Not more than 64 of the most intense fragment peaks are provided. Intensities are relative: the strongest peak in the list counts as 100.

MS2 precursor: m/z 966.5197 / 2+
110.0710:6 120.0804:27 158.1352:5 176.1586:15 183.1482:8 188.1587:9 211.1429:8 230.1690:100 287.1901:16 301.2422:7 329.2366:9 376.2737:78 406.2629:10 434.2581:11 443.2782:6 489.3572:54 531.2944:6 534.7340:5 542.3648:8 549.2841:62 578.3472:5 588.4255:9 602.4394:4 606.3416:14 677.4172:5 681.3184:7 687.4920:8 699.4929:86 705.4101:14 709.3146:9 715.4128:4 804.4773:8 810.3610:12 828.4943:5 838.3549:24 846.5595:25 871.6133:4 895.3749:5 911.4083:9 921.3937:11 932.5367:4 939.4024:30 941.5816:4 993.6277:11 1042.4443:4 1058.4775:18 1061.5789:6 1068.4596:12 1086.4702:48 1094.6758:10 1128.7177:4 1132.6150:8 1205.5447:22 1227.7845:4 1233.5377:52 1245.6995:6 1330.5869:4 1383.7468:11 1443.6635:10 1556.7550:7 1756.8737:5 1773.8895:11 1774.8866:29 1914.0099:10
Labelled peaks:
m/z 376.2737: y1
m/z 489.3572: y2
m/z 602.4394: y3
m/z 699.4929: y4
m/z 846.5595: y5
m/z 993.6277: y6
m/z 1094.6758: y7
m/z 1383.7468: y9
m/z 287.1901: b1
m/z 434.2581: b2
m/z 549.2841: b3
m/z 709.3146: b4
m/z 838.3549: b5
m/z 939.4024: b6
m/z 1086.4702: b7
m/z 1233.5377: b8
m/z 1330.5869: b9
m/z 1443.6635: b10
m/z 1556.7550: b11
m/z 921.3937: b6-18
m/z 1068.4596: b7-18
m/z 406.2629: a2
m/z 681.3184: a4
m/z 810.3610: a5
m/z 911.4083: a6
m/z 1058.4775: a7
m/z 1205.5447: a8
m/z 183.1482: internal PI-28
m/z 211.1429: internal PI
m/z 120.0804: immonium F
m/z 230.1690: intact tag
Rank 1: (+229.16)-GFDC(+57.02)ETFFPILK(+229.16)
Confidence in the match: secure
Precursor mass error: -1.0 ppm; Share of listed intensity explained: 76%; Backbone bonds with an ion: 11 of 11; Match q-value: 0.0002; Protein match: Uncharacterized protein (NEMVEDRAFT_v1g232537, A7S0N9); Protein positions: 2-13

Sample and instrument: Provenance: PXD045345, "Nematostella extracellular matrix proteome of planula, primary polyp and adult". The sample originates from Nematostella vectensis. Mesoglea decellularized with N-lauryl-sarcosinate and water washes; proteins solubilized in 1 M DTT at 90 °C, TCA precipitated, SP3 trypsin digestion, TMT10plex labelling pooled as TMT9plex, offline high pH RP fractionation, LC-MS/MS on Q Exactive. Sample conditions: material: decellularized mesoglea (extracellular matrix). Proteolysis: trypsin. The instrument was Q Exactive.